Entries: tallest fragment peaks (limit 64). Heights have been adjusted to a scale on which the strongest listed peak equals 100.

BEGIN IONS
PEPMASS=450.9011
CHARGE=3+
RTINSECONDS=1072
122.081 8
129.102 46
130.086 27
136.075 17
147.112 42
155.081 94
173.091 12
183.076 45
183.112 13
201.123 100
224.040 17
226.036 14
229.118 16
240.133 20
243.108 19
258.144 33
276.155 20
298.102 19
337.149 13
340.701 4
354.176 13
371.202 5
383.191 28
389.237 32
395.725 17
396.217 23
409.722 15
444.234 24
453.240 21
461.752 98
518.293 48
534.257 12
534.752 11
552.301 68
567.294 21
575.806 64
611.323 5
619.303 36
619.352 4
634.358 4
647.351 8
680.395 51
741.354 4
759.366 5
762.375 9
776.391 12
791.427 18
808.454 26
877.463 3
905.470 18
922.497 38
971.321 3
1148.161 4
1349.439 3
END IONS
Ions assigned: 201.12: int DI-CO, 461.75: y7++, 552.30: y4, 575.81: y9++, 680.40: y5, 518.29: y8++, 129.10: y1-H2O, 183.08: b2-H2O, 147.11: y1, 922.50: y7, 258.14: y2-H2O, 389.24: y3, 130.09: y1-NH3, 808.45: y6, 396.22: y6-NH3++, 567.29: y9-NH3++, 453.24: y7-NH3++, 276.16: y2, 298.10: b3-H2O, 243.11: int NQ, 905.47: y7-NH3, 791.43: y6-NH3, 136.08: imm(Y), 395.73: y6-H2O++, 229.12: int DI, 173.09: a2, 611.32: y10++, 371.20: int NQK, 340.70: y5++
Proposed peptides:
* EADINQKYLEK | near certain, 99%
Precursor mass error: -0.9 ppm
Bond coverage: 10 of 10
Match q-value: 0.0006
Protein match: ABC transporter family protein (SS50377_12811, V6LR69)
Species: Spironucleus salmonicida
Neutral mass: 1349.681 Da

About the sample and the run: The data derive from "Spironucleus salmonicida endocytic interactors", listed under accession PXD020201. The sample was taken from Spironucleus salmonicida. Recorded for this sample: extract: native anti-HA co-immunoprecipitation eluate. Enzymatic digestion was performed using trypsin. Instrument | Orbitrap Fusion Lumos.